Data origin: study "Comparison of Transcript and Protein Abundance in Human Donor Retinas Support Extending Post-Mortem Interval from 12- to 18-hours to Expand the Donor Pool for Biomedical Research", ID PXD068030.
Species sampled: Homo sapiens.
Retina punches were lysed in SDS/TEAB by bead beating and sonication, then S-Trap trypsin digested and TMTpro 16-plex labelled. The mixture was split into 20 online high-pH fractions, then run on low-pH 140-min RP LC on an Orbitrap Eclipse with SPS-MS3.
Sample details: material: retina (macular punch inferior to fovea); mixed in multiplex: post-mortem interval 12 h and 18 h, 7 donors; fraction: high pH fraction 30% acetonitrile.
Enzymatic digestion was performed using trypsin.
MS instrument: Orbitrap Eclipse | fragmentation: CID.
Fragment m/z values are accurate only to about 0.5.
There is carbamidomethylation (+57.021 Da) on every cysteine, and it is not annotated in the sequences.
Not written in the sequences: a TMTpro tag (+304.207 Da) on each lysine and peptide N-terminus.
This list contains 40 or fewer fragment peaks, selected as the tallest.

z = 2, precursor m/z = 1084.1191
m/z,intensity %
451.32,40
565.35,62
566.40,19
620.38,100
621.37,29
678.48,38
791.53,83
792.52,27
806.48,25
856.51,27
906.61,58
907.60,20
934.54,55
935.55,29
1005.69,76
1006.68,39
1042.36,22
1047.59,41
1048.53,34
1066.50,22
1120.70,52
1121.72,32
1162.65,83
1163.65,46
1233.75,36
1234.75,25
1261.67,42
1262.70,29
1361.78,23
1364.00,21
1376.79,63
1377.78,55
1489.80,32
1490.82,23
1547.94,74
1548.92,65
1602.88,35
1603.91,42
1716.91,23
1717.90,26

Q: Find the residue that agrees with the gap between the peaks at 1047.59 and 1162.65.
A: The gap amounts to 115.06; the matching residue is aspartate (D) at residue mass 115.03.

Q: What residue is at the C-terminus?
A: K, that is, lysine.

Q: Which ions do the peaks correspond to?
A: 451.32 = y1 +K, 565.35 = y2 +N, 678.48 = y3 +L, 791.53 = y4 +L, 906.61 = y5 +D, 1005.69 = y6 +V, 1120.70 = y7 +D, 1233.75 = y8 +I, 1361.78 = y9 +Q, 1547.94 = y10 +W, 620.38 = b3 +SLD, 806.48 = b4 +W, 934.54 = b5 +Q, 1047.59 = b6 +I, 1162.65 = b7 +D, 1261.67 = b8 +V, 1376.79 = b9 +D, 1489.80 = b10 +L, 1602.88 = b11 +L, 1716.91 = b12 +N, 566.40 = y2 13C, 621.37 = b3 13C, 792.52 = y4 13C, 907.60 = y5 13C, 935.55 = b5 13C, 1006.68 = y6 13C, 1048.53 = b6 13C, 1121.72 = y7 13C, 1163.65 = b7 13C, 1234.75 = y8 13C, 1262.70 = b8 13C, 1377.78 = b9 13C, 1490.82 = b10 13C, 1548.92 = y10 13C, 1603.91 = b11 13C, 1717.90 = b12 13C

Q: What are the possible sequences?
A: SLDWQIDVDLLNK 0.99

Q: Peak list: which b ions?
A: b3, b4, b5, b6, b7, b8, b9, b10, b11 and b12.

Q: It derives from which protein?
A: 26S proteasome non-ATPase regulatory subunit 6 (PSMD6, Q15008), residues 60 to 72.